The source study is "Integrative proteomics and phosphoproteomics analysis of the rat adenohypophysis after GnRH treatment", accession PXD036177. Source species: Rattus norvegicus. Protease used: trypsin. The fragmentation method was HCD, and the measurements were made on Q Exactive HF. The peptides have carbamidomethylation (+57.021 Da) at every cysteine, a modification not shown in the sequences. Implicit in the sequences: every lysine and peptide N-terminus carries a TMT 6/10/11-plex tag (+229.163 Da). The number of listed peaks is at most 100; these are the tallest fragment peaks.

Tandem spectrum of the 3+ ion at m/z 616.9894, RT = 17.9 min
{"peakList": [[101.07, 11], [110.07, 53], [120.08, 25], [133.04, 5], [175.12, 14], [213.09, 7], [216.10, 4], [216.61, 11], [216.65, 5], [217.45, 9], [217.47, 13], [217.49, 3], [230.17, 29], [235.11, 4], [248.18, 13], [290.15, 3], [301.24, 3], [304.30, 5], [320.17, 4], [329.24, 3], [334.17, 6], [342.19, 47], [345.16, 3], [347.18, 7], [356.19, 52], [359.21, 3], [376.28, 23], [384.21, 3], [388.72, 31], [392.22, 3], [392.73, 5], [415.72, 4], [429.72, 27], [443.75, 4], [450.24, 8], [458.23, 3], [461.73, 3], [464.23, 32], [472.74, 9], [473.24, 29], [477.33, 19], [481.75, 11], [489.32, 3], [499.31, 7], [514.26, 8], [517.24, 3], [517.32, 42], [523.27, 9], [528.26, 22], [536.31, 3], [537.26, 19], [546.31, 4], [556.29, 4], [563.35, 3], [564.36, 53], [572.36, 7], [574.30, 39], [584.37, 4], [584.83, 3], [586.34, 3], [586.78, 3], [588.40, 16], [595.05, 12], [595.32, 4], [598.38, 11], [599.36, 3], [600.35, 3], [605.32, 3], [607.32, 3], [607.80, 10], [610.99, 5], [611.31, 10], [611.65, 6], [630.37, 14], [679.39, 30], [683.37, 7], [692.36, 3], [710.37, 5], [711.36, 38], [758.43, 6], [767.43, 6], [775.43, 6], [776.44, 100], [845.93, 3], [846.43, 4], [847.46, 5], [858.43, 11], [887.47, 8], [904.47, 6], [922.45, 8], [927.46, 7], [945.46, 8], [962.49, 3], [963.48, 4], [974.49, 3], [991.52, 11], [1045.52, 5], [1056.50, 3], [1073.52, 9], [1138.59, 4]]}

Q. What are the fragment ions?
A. 376.28 y1 +K; 477.33 y2 +T; 564.36 y3 +S; 679.39 y4 +N[Deamidated]; 776.44 y5 +P; 388.72 y5++; 991.52 y7 +SQ; 1138.59 y8 +F; 359.21 b1 +E; 574.30 b3 +NT; 711.36 b4 +H; 356.19 b4++; 858.43 b5 +F; 429.72 b5++; 945.46 b6 +S; 473.24 b6++; 1073.52 b7 +Q; 537.26 b7++; 758.43 y5-H2O; 887.47 y6-NH3; 443.75 y6-H2O++; 974.49 y7-NH3; 556.29 b3-H2O; 347.18 b4-H2O++; 927.46 b6-H2O; 464.23 b6-H2O++; 1056.50 b7-NH3; 528.26 b7-H2O++; 546.31 a3; 683.37 a4; 610.99 p-H2O+++; 611.31 p-NH3+++; 213.09 PN[Deamidated] internal; 216.10 NT internal; 235.11 FS internal; 101.07 immonium Q; 110.07 immonium H; 120.08 immonium F; 230.17 whole tag

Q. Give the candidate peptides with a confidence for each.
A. ENTHFSQPN[Deamidated]STK (secure, 99%)